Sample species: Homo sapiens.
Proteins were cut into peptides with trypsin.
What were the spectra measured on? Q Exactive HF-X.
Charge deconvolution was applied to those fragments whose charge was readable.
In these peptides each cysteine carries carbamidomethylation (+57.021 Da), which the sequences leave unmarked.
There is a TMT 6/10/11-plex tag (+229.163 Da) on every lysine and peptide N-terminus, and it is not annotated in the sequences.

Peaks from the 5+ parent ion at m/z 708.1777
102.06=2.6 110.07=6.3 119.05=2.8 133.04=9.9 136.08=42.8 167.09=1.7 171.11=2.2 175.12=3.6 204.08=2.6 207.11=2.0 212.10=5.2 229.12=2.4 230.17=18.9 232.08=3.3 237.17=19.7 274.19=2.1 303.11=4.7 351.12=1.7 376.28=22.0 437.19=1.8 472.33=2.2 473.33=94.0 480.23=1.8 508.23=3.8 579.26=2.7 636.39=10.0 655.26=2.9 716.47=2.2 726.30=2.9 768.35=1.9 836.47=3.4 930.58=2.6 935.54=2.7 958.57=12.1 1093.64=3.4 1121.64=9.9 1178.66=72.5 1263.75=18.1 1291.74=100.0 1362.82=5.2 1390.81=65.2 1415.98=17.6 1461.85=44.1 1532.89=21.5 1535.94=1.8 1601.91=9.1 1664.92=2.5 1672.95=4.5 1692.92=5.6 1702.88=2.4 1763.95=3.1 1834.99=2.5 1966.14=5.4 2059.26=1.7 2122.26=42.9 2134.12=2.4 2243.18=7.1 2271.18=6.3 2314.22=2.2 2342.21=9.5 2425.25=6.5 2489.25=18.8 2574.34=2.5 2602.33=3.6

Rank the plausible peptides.
KEGGQYGLVAACAAGGQGHAM[Oxidation]IVEAYPK
Posterior probability: 99%

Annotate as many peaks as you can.
376.28 is y1, 473.33 is y2, 237.17 is y2^2+, 636.39 is y3, 836.47 is y5, 935.54 is y6, 1702.88 is y14, 716.47 is b2, 958.57 is b5, 1121.64 is b6, 1178.66 is b7, 1291.74 is b8, 1390.81 is b9, 1461.85 is b10, 1532.89 is b11, 1692.92 is b12, 1763.95 is b13, 1834.99 is b14, 2134.12 is b18, 2271.18 is b19, 2342.21 is b20, 2489.25 is b21, 2602.33 is b22, 2425.25 is b21-CH4SO, 930.58 is a5, 1093.64 is a6, 1263.75 is a8, 1362.82 is a9, 1664.92 is a12, 2243.18 is a19, 2314.22 is a20, 2574.34 is a22, 171.11 is GL internal, 204.08 is AC-CO internal, 229.12 is VE internal, 232.08 is AC internal, 303.11 is AAC internal, 102.06 is immonium E, 110.07 is immonium H, 133.04 is immonium C(cam), 136.08 is immonium Y, 230.17 is tag ion

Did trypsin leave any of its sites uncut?
1 (after K1).